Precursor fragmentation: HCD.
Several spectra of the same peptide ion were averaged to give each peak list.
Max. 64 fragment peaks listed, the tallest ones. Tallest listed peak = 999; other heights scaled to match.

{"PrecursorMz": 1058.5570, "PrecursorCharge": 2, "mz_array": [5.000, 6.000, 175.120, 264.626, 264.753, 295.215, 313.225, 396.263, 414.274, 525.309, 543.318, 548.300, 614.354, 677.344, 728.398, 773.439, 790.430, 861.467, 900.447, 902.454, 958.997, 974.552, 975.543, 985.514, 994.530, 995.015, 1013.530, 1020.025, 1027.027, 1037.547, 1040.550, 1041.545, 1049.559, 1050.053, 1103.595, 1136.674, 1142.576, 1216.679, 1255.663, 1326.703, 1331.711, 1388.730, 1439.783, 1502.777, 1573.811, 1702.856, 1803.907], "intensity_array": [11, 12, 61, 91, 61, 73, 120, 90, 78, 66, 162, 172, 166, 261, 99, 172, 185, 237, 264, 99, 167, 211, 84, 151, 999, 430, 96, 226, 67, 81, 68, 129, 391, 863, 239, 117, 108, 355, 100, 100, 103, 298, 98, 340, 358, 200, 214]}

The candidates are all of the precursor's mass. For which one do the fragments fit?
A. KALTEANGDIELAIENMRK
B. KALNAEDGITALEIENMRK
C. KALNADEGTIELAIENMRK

Chosen: A (KALTEANGDIELAIENMRK). Counting the matched b and y ions gives 27 for A, 13 for B and 19 for C.

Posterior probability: 99%
Fragment assignments: 295.215 -> b3-H2O; 313.225 -> b3; 396.263 -> b4-H2O; 414.274 -> b4; 525.309 -> b5-H2O; 543.318 -> b5; 548.300 -> y4; 614.354 -> b6; 677.344 -> y5; 728.398 -> b7; 790.430 -> y6; 861.467 -> y7; 900.447 -> b9; 902.454 -> y16++; 958.997 -> y17++; 974.552 -> y8; 975.543 -> y8 M+1; 985.514 -> b18++; 1013.530 -> b10; 1049.559 -> prec-H2O++; 1050.053 -> prec-NH3++; 1103.595 -> y9; 1142.576 -> b11; 1216.679 -> y10; 1255.663 -> b12; 1326.703 -> b13; 1331.711 -> y11; 1388.730 -> y12; 1439.783 -> b14; 1502.777 -> y13; 1573.811 -> y14; 1702.856 -> y15; 1803.907 -> y16